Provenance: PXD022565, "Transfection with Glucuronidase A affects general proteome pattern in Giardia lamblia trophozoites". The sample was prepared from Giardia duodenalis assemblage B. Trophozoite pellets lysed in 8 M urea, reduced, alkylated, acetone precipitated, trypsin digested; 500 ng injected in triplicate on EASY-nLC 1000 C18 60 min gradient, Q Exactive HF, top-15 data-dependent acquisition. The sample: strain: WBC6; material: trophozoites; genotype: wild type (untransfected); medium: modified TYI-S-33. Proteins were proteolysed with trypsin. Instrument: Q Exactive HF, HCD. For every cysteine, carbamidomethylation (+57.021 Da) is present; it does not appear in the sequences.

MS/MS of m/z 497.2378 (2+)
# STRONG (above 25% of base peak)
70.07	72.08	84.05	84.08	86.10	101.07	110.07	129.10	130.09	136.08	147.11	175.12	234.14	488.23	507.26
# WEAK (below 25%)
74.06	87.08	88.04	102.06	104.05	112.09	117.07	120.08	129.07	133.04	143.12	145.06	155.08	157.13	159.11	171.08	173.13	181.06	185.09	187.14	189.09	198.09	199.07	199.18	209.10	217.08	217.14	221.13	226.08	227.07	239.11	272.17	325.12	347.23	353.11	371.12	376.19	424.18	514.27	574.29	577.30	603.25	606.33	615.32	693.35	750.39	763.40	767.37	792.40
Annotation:
y1 +K	147.11
y2 +S	234.14
y3 +L	347.23
y4 +C	507.26
y5 +V	606.33
y7 +GS	750.39
y1-H2O	129.10
y1-NH3	130.09
b2-H2O	226.08
b2-NH3	227.07
b4-NH3	371.12
a1	101.07
parent-H2O^2+	488.23
imm(V)	72.08
imm(Q-NH3)	84.05
imm(K-NH3)	84.08
imm(L/I)	86.10
imm(D)	88.04
imm(C(cam))	133.04
Best match: QDGSVCLSK
Confidence: 99%
Elemental formula: C39H68N12O16S
Calculated monoisotopic mass: 992.4597 Da
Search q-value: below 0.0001
Neutral mass: 992.461 Da
Order not fixed by the main ion series: Q1-D2, G3-S4